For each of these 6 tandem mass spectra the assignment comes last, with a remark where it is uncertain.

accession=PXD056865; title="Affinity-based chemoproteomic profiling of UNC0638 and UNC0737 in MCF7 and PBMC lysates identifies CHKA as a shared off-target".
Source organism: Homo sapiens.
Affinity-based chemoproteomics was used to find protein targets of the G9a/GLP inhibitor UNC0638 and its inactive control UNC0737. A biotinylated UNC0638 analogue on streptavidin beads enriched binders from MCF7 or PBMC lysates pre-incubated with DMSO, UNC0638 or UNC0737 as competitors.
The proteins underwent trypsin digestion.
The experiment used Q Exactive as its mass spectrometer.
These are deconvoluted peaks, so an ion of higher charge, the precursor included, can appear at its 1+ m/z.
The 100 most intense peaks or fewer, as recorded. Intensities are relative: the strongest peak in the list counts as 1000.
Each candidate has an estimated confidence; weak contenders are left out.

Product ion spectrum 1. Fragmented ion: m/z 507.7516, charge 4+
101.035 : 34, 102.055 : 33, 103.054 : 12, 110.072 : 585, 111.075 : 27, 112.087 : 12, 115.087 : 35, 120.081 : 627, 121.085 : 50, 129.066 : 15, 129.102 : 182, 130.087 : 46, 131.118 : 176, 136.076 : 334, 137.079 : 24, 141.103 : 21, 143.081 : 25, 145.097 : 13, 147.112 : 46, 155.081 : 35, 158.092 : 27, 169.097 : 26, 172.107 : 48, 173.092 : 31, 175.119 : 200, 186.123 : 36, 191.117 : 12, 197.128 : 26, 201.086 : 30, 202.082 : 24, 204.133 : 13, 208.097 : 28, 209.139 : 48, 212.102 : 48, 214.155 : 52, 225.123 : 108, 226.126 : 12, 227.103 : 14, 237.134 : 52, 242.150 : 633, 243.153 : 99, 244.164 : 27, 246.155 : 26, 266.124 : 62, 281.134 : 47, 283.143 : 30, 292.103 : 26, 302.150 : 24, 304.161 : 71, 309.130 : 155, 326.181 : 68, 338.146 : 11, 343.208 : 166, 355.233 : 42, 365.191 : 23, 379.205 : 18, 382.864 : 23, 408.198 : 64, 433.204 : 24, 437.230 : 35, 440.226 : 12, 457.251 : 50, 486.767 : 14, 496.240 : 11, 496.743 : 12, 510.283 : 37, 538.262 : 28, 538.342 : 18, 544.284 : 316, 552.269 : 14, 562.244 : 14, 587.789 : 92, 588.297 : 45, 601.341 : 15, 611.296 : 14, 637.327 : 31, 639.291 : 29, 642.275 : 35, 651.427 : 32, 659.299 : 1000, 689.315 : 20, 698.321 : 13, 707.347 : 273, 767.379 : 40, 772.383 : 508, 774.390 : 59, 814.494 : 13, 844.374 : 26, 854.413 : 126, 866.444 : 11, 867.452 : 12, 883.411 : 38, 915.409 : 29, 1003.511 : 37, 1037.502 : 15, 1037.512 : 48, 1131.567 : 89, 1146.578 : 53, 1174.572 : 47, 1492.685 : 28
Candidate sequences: {"(carb)-GAHVKPGFAEHFYSNPAR": "probable, 85%"}
Modified residues: carbamylation on the N-terminus
Protein's organism: Homo sapiens
Stretches of unproven order: A2-H3, G7-E10
Assignments:
101.035  b1
102.055  E immonium
110.072  H immonium
111.075  H immonium isotope
112.087  R-NH3 immonium
120.081  F immonium
121.085  F immonium isotope
136.076  Y immonium
137.079  Y immonium isotope
141.103  int(PA-CO)
155.081  int(PG)
158.092  y1-NH3
169.097  int(PA)
172.107  y3++
173.092  int(AE-CO)
175.119  y1
201.086  int(AE)
202.082  int(SN)
209.139  int(HV-CO)
212.102  int(NP)
237.134  int(HV)
246.155  y2
281.134  a3
302.150  int(PGF)
309.130  b3
326.181  y3-NH3
338.146  int(AEH)
343.208  y3
408.198  b4
440.226  y4-NH3
457.251  y4
496.240  y8++
496.743  y8++ isotope
544.284  y5
587.789  b11++
639.291  int(PGFAEH)
689.315  y12-H2O++
698.321  y12++
707.347  y6
854.413  y7
883.411  b16-NH3++
1037.512  b10
1146.578  a11
1174.572  b11
1492.685  y13

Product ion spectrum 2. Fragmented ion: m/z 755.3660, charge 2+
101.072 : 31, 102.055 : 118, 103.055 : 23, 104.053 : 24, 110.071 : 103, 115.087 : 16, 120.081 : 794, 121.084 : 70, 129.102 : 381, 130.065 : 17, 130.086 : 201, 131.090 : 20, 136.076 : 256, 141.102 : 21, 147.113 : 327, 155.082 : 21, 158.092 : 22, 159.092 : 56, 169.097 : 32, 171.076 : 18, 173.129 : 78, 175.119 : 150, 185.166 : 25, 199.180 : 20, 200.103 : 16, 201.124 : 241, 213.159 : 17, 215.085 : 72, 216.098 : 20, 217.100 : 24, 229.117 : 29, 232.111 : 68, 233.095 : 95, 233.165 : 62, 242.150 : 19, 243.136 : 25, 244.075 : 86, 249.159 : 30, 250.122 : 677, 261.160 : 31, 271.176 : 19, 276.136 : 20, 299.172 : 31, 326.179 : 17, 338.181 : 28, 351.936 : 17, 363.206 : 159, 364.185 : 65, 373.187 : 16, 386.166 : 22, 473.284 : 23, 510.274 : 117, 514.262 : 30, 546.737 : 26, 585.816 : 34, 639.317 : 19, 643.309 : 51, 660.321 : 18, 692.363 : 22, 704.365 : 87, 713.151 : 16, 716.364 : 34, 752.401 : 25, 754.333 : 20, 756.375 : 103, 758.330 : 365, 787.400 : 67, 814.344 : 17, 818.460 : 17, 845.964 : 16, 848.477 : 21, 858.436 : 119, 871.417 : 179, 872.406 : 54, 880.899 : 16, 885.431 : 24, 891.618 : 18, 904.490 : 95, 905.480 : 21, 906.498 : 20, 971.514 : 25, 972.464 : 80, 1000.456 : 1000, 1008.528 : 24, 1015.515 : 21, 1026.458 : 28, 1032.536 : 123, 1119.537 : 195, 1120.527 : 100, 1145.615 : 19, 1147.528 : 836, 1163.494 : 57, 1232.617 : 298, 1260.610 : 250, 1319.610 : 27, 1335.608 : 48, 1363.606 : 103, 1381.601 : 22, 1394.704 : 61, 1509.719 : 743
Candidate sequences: {"DIEREDIEFICK": "confident, 99%"}
Modified residues: none
Protein's organism: Homo sapiens
Stretches of unproven order: E3-R4
Assignments:
102.055  E immonium
120.081  F immonium
121.084  F immonium isotope
129.102  y1-H2O
130.086  y1-NH3
131.090  y1-NH3 isotope
147.113  y1
201.124  a2
217.100  int(IC)
229.117  b2
232.111  y2-H2O
233.095  y2-NH3
233.165  int(FI-CO)
243.136  int(IE)
250.122  y2
261.160  int(FI)
363.206  y3
510.274  y4
514.262  b4
639.317  y5
643.309  b5
752.401  y6
758.330  b6
871.417  b7
972.464  a8
1000.456  b8
1119.537  a9
1147.528  b9
1232.617  a10
1260.610  b10
1394.704  y11
1509.719  precursor

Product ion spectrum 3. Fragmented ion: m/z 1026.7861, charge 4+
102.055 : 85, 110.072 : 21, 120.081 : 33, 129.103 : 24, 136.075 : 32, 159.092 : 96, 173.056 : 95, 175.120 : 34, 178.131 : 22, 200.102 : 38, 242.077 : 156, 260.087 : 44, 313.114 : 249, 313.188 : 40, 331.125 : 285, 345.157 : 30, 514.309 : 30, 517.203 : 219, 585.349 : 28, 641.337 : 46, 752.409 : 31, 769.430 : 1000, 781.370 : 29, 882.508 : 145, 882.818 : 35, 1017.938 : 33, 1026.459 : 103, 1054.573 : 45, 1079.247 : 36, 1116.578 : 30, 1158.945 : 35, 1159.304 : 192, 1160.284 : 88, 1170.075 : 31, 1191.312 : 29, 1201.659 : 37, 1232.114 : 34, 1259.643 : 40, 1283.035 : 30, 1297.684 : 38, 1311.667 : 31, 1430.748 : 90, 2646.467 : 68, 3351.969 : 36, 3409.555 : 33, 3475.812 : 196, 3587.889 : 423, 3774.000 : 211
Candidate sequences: {"(carb)-ESAWILQQEDTDRPSISSNRPWGLVSLLLPSAPNRK": "possible, 40%"}
Assignments:
102.055  E immonium
129.103  y1-H2O
159.092  W immonium
173.056  b1
242.077  b2-H2O
260.087  b2
313.114  b3-H2O
331.125  b3
345.157  int(SAW)
514.309  y4
517.203  b4
585.349  y5
752.409  y7-NH3
769.430  y7
882.508  y8
1158.945  y31+++
3587.889  y32
3774.000  y33

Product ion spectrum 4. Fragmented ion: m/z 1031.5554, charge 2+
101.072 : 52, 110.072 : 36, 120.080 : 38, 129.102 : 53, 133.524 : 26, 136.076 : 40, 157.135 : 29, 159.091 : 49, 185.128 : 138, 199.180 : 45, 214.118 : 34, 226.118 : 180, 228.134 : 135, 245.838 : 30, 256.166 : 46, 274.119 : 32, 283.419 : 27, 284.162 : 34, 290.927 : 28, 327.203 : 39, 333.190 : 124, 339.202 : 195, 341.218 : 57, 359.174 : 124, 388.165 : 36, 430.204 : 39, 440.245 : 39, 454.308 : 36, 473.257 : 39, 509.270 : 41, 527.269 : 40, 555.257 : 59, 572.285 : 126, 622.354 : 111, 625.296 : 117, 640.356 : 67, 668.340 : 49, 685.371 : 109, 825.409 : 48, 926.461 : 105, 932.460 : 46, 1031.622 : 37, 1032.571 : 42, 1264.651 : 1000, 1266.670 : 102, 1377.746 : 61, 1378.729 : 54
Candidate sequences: {"LAACVNLIPQITSIYEWK": "confident, 99%"}
Modified residues: none
Protein's organism: Homo sapiens
Stretches of unproven order: L1-A2, V5-N6, P9-I11, S13-I14, Y15-E16, W17-K18
Assignments:
101.072  Q immonium
129.102  y1-H2O
136.076  Y immonium
157.135  a2
159.091  W immonium
185.128  b2
214.118  int(VN)
226.118  int(PQ)
228.134  int(NL)
256.166  b3
274.119  int(ACV)
327.203  int(VNL)
333.190  y2
339.202  int(IPQ)
341.218  int(NLI)
359.174  b4
388.165  int(ACVN)
555.257  b6-NH3
572.285  b6
625.296  y4
668.340  b7-NH3
685.371  b7
825.409  y6
926.461  y7
1264.651  y10
1377.746  y11

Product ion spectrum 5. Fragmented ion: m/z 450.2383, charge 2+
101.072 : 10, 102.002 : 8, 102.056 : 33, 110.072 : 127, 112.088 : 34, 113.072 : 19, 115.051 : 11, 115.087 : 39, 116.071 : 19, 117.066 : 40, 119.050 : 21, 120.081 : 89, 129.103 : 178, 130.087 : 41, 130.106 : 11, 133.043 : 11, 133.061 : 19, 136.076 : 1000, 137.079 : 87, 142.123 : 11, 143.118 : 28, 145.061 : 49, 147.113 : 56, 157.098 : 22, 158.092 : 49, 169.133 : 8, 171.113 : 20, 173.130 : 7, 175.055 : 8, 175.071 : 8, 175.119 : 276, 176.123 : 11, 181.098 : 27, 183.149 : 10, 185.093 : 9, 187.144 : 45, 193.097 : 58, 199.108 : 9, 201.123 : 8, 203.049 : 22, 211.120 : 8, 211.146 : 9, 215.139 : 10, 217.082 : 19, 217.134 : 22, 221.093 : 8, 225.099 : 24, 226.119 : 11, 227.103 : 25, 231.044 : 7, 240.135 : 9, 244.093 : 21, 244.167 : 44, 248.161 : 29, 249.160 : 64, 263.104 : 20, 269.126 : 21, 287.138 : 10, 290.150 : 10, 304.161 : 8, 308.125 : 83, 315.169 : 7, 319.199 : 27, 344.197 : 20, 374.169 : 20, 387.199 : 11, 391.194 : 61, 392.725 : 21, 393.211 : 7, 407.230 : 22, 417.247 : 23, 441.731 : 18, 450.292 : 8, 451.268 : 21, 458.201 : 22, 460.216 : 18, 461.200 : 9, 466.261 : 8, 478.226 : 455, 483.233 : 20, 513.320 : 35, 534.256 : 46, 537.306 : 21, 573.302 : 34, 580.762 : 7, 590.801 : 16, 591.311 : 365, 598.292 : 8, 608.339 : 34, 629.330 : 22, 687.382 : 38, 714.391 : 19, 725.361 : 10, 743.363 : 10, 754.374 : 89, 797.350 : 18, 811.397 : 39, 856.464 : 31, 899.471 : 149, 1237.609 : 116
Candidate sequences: no reliable match

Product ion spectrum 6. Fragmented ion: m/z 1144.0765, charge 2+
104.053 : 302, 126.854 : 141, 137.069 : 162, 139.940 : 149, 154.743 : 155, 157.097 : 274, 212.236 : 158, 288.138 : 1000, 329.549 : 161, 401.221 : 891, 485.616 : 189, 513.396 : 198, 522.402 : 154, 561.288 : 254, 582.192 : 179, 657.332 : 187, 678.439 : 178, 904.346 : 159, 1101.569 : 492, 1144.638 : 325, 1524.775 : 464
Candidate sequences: {"(carb)-IMLFTGGPPTQGPGMVVGDELK": "possible, 40%"}
Assignments:
104.053  M immonium
157.097  b1
288.138  b2
401.221  b3
561.288  y5
657.332  y13-NH3++
1101.569  y11
1524.775  y15